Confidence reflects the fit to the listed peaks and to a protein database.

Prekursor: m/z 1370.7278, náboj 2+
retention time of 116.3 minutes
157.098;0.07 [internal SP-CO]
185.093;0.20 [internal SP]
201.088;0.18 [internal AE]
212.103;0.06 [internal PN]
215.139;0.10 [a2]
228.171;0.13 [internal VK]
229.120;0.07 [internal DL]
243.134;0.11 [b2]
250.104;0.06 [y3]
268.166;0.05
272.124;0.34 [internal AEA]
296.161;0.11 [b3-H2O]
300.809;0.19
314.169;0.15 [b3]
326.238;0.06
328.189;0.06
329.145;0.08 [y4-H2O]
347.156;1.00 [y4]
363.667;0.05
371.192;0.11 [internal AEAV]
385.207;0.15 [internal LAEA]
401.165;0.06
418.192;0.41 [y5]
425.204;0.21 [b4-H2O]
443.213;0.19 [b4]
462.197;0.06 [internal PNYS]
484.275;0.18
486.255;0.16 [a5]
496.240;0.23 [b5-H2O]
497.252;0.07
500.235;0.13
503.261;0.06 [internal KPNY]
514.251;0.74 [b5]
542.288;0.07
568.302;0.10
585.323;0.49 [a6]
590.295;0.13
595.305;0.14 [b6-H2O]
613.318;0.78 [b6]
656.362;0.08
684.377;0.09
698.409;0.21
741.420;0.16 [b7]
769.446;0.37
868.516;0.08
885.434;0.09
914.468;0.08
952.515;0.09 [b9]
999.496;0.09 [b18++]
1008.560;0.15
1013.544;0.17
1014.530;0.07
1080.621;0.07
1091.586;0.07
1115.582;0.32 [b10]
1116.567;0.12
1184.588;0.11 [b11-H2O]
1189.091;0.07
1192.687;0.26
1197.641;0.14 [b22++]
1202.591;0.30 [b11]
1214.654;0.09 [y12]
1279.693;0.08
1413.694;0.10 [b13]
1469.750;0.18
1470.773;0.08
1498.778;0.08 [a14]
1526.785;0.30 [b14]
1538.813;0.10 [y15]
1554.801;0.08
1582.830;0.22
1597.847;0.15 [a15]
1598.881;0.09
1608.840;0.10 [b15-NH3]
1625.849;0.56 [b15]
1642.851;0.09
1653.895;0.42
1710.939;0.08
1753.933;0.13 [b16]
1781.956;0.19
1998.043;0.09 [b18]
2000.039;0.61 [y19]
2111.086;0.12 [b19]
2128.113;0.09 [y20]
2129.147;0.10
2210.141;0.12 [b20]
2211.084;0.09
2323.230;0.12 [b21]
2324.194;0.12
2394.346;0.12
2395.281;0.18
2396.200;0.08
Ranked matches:
  ELAEAVKPNYSPNIVKEDLVLAPSSG (confident, 99%)
Matched intensity: 66%; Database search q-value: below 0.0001; Protein match: Beta-ureidopropionase (Upb1, Q03248); Protein's organism: Rattus norvegicus; Order not shown by the fragments: E1-L2, P8-N9, P12-N13, E17-D18, S24-G26

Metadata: Taxonomy: Rattus norvegicus. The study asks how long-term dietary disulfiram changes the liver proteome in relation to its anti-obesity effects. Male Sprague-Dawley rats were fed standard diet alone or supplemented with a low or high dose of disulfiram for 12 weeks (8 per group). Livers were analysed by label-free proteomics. Conditions of this sample: strain: Sprague-Dawley; material: liver; treatment: disulfiram; dose: 100 mg/kg body weight; medium: standard diet; time: 12 weeks. Proteins were digested with trypsin. Acquisition details: instrument Q Exactive, fragmentation HCD.